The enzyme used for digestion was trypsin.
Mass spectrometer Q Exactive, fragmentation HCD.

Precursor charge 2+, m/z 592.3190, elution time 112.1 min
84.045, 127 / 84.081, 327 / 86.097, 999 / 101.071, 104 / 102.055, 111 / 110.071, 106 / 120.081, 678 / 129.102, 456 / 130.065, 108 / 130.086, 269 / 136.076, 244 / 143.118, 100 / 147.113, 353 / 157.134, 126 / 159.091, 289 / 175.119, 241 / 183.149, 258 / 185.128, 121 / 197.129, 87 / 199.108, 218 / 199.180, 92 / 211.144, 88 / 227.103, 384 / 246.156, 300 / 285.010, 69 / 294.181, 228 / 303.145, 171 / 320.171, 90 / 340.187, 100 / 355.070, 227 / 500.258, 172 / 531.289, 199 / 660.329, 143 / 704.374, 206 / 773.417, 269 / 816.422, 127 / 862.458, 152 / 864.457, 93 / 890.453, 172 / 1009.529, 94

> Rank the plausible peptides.
YRPSLSWFK (0.95)

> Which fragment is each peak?
86.097 → imm(L/I)
120.081 → imm(F)
129.102 → y1-H2O
147.113 → y1
84.081 → imm(K-NH3)
159.091 → imm(W)
130.086 → y1-NH3
136.076 → imm(Y)
294.181 → y2
704.374 → b6
890.453 → b7
303.145 → b2-NH3
862.458 → a7
864.457 → y7
320.171 → b2

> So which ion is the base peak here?
m/z 86.097 is identified as imm(L/I), representing the immonium ion of leucine or isoleucine.

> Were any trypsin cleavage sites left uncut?
It has none.